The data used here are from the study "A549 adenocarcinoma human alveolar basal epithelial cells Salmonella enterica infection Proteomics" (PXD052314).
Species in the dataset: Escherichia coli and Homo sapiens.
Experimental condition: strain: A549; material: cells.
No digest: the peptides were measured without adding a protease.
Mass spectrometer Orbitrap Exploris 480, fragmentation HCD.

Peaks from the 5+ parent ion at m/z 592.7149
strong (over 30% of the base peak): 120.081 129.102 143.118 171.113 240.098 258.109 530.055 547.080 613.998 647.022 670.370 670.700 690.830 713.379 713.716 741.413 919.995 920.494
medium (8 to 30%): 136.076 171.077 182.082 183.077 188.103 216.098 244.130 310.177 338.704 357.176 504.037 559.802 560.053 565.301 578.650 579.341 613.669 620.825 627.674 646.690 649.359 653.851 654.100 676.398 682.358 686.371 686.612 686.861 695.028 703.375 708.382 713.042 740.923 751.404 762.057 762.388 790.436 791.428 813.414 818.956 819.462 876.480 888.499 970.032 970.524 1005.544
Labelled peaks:
182.082	y1 +Y
310.177	y2 +K
579.341	y5 +GLV
676.398	y6 +P
338.704	y6(2+)
970.524	y8 +FF
703.375	y17(3+)
690.830	b11(2+)
713.042	b17(3+)
762.057	b18(3+) +F
813.414	b20(3+) +PG
120.081	F immonium
136.076	Y immonium
713.379	b17(3+) isotope
713.716	b17(3+) 2nd isotope
762.388	b18(3+) isotope
Top candidate: SEEHLKQHYIDLKDRPFFPGLVKY
Probability: 90%
Elemental formula: C139H207N35O37
Calculated monoisotopic mass: 2958.5392 Da
Error: -0.4 ppm
Share of listed intensity explained: 20%
Bond coverage: 9 of 23
Neutral mass: 2958.538 Da
Order not fixed by the main ion series: S1-Q7, H8-D11, L12-P16, L21-V22